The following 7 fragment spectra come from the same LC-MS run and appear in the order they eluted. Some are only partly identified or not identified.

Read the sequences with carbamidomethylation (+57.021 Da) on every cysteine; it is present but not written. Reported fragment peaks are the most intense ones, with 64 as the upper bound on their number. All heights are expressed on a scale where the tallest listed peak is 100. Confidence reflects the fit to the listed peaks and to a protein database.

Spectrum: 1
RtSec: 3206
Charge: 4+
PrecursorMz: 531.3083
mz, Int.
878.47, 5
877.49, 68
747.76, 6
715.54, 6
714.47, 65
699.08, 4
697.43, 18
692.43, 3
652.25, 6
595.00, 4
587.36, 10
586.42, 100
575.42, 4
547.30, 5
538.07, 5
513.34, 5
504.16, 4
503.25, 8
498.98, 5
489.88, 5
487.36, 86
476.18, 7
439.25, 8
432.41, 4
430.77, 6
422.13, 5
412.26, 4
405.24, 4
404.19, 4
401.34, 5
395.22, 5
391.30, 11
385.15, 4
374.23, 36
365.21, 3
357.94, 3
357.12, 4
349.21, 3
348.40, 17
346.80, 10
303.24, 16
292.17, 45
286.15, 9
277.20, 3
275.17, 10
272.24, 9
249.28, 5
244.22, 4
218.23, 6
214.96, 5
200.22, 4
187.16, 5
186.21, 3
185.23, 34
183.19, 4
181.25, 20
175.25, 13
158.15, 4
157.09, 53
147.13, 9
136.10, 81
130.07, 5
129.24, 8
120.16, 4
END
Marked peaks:
- y1-H2O, 157.09
- y1, 175.25
- y3, 374.23
- y4, 487.36
Best hit: KGVDVHALKAQMLELLQAR as its M+2 isotope
Probability correct: 60%
Close rivals: VAALADWIELNLPQVLAQR as its M+2 isotope 10%
The evidence is split between these peptides.

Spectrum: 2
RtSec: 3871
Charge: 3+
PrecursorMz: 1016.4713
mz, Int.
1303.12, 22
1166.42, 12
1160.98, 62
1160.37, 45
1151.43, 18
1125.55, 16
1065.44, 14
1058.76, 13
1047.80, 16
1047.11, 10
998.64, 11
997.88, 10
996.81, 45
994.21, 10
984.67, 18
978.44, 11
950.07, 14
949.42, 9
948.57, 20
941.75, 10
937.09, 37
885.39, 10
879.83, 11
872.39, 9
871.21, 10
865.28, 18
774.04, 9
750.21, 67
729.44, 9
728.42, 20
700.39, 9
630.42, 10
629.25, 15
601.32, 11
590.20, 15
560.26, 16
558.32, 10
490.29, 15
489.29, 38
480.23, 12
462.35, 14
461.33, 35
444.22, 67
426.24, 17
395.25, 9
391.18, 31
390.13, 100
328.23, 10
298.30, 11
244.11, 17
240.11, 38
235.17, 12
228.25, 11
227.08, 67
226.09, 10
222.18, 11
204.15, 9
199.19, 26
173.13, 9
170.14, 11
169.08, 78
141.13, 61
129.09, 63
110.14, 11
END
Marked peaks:
- immonium H, 110.14
- y1-H2O, 129.09
- a2, 141.13
- b2, 169.08
- y2, 204.15
- b3-H2O, 222.18
- b3, 240.11
- y7++, 426.24
- y4, 480.23
- a6, 601.32
- b6, 629.25
- a7, 700.39
- b7, 728.42
- b7 M+1, 729.44
- y14++, 879.83
- y23+++, 937.09
- y8 or y15++, 948.57
- y16++, 996.81
- y17++, 1047.80
- y19++, 1160.98
Best hit: APAPEYVPETPHHSDWQ[Deamidated]RPSFHFEGK
Probability correct: 55%
Close rivals: APAPEYVPETPHHSDWQR[Deamidated]PSFHFEGK 5%
The doubt is over which residue is modified.

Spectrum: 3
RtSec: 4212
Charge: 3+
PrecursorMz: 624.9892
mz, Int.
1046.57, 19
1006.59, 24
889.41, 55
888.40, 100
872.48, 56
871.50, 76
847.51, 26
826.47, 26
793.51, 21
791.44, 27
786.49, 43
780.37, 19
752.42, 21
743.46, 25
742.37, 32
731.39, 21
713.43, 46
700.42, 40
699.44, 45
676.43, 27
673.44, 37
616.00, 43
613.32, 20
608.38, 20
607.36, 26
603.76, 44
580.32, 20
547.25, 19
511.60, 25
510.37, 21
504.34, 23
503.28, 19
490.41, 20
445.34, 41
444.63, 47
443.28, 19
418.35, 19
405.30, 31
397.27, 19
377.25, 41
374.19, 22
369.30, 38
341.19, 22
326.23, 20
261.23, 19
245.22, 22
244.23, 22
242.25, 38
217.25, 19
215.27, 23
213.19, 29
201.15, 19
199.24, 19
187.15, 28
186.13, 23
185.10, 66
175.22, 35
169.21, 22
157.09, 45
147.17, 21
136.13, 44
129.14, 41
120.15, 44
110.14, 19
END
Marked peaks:
- immonium F, 120.15
- a1, 129.14
- y1-H2O, 157.09
- y1, 175.22
- b3++, 185.10
- a2, 242.25
- b3, 369.30
- y4, 418.35
- y8++, 444.63
- y5, 547.25
- b5, 613.32
- y6, 676.43
- b6, 742.37
- y13++, 752.42
- y7, 791.44
- b7, 871.50
- y8, 888.40
- y8 M+1, 889.41
Best hit: RLVPFEELPDEEVGSR as its M+1 isotope
Probability correct: 99%
Molecular formula: C82H130N22O28
Backbone bonds with an ion: 10 of 15
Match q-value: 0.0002

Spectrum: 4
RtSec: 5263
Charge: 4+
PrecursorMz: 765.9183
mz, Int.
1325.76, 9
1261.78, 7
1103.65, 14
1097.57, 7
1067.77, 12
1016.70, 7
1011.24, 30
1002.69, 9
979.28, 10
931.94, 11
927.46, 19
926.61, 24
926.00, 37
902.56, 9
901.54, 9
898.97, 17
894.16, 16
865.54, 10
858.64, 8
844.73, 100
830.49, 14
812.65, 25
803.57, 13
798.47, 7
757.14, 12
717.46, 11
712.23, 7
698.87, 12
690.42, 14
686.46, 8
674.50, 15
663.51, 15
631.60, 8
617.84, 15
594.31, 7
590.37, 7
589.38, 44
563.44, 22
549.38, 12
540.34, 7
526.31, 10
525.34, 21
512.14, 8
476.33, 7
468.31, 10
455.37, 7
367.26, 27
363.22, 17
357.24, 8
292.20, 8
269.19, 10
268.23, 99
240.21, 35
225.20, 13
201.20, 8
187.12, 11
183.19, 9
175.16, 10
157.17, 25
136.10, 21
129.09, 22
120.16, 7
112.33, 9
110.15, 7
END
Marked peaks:
- immonium H, 110.15
- immonium Y, 136.10
- y1-H2O, 157.17
- y1, 175.16
- a2, 240.21
- b2, 268.23
- b3, 367.26
- b4, 468.31
- y14+++, 512.14
- b5, 525.34
- b5 M+1, 526.31
- y16+++, 563.44
- y5, 589.38
- y5 M+1, 590.37
- b6-H2O, 594.31
- y17+++, 617.84
- y12++, 663.51
- y19+++, 674.50
- y13++, 698.87
- y20+++, 712.23
- y6, 717.46
- b8, 798.47
- y7, 830.49
- y16++, 844.73
- y25+++, 865.54
- y26+++, 898.97
- y8, 901.54
- y17++, 926.00
- y27+++, 931.94
- y9, 1002.69
- y19++, 1011.24
- y20++, 1067.77
- b11, 1097.57
- y12, 1325.76
Best hit: [Delta:H(2)C(2)]-IQVTGSEGELGIYPGHAPLLTAIKPGM[Oxidation]IR
Probability correct: 85%
Backbone bonds with an ion: 19 of 28
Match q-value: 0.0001

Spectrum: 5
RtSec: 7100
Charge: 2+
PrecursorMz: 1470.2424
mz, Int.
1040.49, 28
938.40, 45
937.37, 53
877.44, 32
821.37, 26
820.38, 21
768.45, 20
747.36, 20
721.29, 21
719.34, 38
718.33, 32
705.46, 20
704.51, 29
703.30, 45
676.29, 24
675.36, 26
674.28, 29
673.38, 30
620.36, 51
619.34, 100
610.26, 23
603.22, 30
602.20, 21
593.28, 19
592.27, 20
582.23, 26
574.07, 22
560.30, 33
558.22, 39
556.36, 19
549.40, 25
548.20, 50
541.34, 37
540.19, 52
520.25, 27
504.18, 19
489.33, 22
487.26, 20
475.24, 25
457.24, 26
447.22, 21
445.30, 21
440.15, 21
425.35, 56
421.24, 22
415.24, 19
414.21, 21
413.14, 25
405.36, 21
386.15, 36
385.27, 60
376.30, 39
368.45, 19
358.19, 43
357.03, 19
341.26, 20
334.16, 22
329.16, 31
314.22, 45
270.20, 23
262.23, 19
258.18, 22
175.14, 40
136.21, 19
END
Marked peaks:
- immonium Y, 136.21
- y1, 175.14
- y2, 262.23
- b3, 358.19
- y3, 376.30
- b4, 487.26
- y4, 489.33
- b5-H2O, 540.19
- b5, 558.22
- y5, 560.30
- y6, 673.38
- b6-H2O, 703.30
- b6, 721.29
- b7 or y7, 820.38
- y8, 877.44
- y9, 1040.49
Best hit: TQQEAYVFAPATLSNIYYGFLAINSR as its M+2 isotope
Probability correct: 95%
Molecular formula: C136H201N33O40
Backbone bonds with an ion: 12 of 25
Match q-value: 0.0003

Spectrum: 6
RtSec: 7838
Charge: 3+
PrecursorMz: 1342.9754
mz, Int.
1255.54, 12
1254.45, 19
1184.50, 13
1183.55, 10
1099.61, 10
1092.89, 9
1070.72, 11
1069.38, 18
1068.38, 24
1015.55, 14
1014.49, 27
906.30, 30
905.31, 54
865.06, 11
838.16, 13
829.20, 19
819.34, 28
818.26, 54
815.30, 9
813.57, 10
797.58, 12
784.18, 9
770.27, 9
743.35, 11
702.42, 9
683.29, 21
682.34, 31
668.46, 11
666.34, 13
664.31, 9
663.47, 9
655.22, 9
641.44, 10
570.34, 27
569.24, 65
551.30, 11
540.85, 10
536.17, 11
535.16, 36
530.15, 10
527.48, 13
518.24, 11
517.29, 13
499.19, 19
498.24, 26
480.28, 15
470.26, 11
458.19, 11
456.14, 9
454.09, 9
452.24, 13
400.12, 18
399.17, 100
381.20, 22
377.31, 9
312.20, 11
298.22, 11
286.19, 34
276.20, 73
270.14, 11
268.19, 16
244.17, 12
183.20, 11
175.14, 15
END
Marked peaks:
- y1, 175.14
- y2, 276.20
- b2, 286.19
- b3-H2O, 381.20
- b3, 399.17
- b3 M+1, 400.12
- a4, 470.26
- b4, 498.24
- y5, 535.16
- y5 M+1, 536.17
- b5-H2O, 551.30
- b5, 569.24
- b5 M+1, 570.34
- b6-H2O, 664.31
- b6, 682.34
- y8, 818.26
- y8 M+1, 819.34
- y9, 905.31
- y9 M+1, 906.30
- b9, 1014.49
- b9 M+1, 1015.55
- y10, 1068.38
- y10 M+1, 1069.38
- y11, 1183.55
- y12, 1254.45
- y12 M+1, 1255.54
Best hit: [Acetyl]-DQLVALFNAANSGLSSPLTAADVTFGAVADYSPADSGDTR
Probability correct: 35%

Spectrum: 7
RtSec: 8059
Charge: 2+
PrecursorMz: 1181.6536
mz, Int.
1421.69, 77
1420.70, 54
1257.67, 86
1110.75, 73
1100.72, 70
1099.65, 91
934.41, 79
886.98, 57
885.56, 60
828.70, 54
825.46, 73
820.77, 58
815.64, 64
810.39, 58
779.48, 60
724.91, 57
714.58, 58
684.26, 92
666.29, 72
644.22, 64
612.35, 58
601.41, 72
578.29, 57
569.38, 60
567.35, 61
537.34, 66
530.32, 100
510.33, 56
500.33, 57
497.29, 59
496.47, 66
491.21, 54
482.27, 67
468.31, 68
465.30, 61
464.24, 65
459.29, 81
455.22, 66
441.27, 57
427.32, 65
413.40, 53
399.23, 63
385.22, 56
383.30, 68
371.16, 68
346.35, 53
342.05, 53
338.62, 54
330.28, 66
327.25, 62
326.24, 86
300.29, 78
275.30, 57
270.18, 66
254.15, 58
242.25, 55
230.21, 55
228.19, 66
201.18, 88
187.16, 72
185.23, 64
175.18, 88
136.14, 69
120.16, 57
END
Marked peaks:
- immonium Y, 136.14
- b2, 187.16
- y3, 275.30
- b3, 300.29
- y4, 346.35
- b4, 399.23
- y5-H2O, 441.27
- y5, 459.29
- b5-H2O, 482.27
- b5, 500.33
- y6, 530.32
- y7, 601.41
- y8, 714.58
- y12, 1099.65
- y12 M+1, 1100.72
- y14, 1257.67
- y15, 1420.70
Best hit: EGIVTLGTAVYSASQGLLAALAGAK as its M+1 isotope
Probability correct: 99%
Molecular formula: C105H177N27O34
Backbone bonds with an ion: 13 of 24
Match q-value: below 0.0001

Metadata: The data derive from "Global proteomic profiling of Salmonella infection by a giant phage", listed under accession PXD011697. The sample was taken from Salmonella phage SPN3US. The protein sample was treated with trypsin for digestion. These spectra were measured on Orbitrap Fusion Lumos. Fragment tolerance: 0.5 m/z.